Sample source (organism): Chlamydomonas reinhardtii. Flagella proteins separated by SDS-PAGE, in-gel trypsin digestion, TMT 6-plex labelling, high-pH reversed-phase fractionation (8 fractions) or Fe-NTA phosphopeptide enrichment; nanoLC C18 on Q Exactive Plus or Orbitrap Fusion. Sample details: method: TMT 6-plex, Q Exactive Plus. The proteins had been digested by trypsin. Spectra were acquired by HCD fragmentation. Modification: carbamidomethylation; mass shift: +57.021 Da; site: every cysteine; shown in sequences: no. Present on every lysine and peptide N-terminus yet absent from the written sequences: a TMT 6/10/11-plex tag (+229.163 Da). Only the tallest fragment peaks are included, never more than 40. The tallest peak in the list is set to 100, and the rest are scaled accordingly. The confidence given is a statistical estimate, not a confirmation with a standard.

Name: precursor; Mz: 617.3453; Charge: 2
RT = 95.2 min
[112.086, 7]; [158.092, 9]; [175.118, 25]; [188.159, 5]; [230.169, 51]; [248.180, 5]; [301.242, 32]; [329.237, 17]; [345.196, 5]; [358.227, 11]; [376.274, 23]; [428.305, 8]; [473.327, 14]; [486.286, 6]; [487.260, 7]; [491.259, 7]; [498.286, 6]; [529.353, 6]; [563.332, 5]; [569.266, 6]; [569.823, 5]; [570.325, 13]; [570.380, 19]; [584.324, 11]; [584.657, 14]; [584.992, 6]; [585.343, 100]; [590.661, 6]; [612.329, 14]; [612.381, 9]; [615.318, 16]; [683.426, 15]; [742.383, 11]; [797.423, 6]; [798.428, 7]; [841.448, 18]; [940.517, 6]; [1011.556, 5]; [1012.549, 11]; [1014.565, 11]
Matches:
1. VVTM[+15.9949]APGTGR [almost certain, 99%]
Chemical formula: C49[13C]4H93N14[15N]O16S; Precursor error: +0.9 ppm; Share of listed intensity explained: 55%; Backbone bonds with an ion: 5 of 9; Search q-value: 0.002; Stretches of unproven order: M4-A5, P6-G9
Ions assigned:
[112.086, 7] <imm. R-17>; [158.092, 9] <y1-17>; [175.118, 25] <y1>; [188.159, 5] <unknown>; [230.169, 51] <intact tag>; [248.180, 5] <unknown>; [301.242, 32] <a1>; [329.237, 17] <b1>; [345.196, 5] <unknown>; [358.227, 11] <unknown>; [376.274, 23] <unknown>; [428.305, 8] <b2>; [473.327, 14] <unknown>; [486.286, 6] <unknown>; [487.260, 7] <y5>; [491.259, 7] <unknown>; [498.286, 6] <unknown>; [529.353, 6] <b3>; [563.332, 5] <unknown>; [569.266, 6] <unknown>; [569.823, 5] <unknown>; [570.325, 13] <unknown>; [570.380, 19] <unknown>; [584.324, 11] <unknown>; [584.657, 14] <unknown>; [584.992, 6] <unknown>; [585.343, 100] <precursor-64(2+)>; [590.661, 6] <unknown>; [612.329, 14] <unknown>; [612.381, 9] <unknown>; [615.318, 16] <unknown>; [683.426, 15] <b5-64>; [742.383, 11] <y8-64>; [797.423, 6] <unknown>; [798.428, 7] <unknown>; [841.448, 18] <y9-64>; [940.517, 6] <unknown>; [1011.556, 5] <unknown>; [1012.549, 11] <unknown>; [1014.565, 11] <unknown>